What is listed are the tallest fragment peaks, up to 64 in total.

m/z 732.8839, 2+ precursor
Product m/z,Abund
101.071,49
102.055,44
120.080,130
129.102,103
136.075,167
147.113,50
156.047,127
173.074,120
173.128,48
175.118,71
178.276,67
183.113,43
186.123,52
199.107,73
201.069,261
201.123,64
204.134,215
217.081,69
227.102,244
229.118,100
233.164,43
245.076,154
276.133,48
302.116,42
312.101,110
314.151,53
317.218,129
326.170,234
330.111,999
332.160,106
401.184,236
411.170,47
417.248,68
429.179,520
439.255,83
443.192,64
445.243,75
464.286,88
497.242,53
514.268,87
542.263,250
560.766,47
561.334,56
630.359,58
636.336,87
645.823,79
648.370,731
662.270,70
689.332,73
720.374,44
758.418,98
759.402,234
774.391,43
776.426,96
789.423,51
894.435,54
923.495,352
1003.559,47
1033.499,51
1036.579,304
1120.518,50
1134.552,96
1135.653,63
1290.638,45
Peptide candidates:
#1 CPEVLFQPSFIGK (prob. 0.99)
Modifications: none | Theoretical neutral mass: 1463.7483 Da | Matched intensity: 79% | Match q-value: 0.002 | Observed mass: 1463.753 Da | Residues whose order the peaks leave open: C1-P2, P8-S9
Interpreted peaks:
- imm(Q), 101.07
- imm(E), 102.06
- imm(F), 120.08
- y1-18, 129.10
- y1, 147.11
- a2, 173.07
- y2-18, 186.12
- internal PE-28, 199.11
- b2, 201.07
- internal EV-28, 201.12
- y2, 204.13
- internal PE, 227.10
- internal EV, 229.12
- internal FQ, 276.13
- a3, 302.12
- b3-18, 312.10
- internal PSF-18, 314.15
- y3, 317.22
- internal PEV, 326.17
- b3, 330.11
- internal PSF, 332.16
- a4, 401.18
- b4-18, 411.17
- b4, 429.18
- internal PEVL, 439.26
- internal PSFI, 445.24
- y4, 464.29
- a5, 514.27
- b5, 542.26
- y6-18, 630.36
- y6, 648.37
- b6, 689.33
- y7-18, 758.42
- y7-17, 759.40
- y7, 776.43
- y8, 923.50
- y9, 1036.58
- y10, 1135.65

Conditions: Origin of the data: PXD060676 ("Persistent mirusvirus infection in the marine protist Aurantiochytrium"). Sample conditions: organism: Aurantiochytrium limacinum; strain: ATCC MYA-1381. Enzymatic digestion was performed using trypsin. Acquired on Orbitrap Fusion Lumos with HCD.